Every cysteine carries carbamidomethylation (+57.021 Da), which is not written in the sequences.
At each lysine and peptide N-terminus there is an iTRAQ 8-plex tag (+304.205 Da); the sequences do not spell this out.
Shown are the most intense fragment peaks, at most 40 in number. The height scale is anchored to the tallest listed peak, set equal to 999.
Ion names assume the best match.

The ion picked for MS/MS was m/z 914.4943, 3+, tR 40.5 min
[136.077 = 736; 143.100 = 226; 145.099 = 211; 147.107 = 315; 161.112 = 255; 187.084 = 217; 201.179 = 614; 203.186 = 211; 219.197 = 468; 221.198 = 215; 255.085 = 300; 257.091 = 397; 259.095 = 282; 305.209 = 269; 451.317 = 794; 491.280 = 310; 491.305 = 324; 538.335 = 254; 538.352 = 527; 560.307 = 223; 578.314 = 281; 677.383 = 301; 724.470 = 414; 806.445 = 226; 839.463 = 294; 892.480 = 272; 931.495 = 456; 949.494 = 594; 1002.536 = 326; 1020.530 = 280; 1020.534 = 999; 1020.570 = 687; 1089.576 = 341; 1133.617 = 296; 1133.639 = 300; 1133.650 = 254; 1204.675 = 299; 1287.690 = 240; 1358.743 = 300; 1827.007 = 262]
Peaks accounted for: 1020.534 [b7], 451.317 [y1], 136.077 [imm(Y)], 949.494 [b6], 538.352 [y2], 931.495 [b6-H2O], 1089.576 [y7], 1002.536 [y6], 491.280 [b1], 677.383 [b3], 1358.743 [b11-H2O], 1204.675 [b9], 1133.617 [b8], 839.463 [y5], 578.314 [b2], 892.480 [b5], 305.209 [tag ion], 1287.690 [b10-H2O], 560.307 [b2-H2O]
Plausible peptides:
1. WSVQSGAIATAYISYDSVSK [firm]
Modified residues: only the fixed ones
Chemical formula: C110[13C]14H193N29[15N]2O38
Error: +2.8 ppm
Explained intensity: 54%
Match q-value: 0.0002

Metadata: Sample origin: Arachis hypogaea. Sample conditions: run type: fraction series; material: shell; extract: high-pH reversed-phase peptide fraction; itraq channels: mixed treatment conditions. The digest was prepared with trypsin. Note that the instrument was TripleTOF 5600.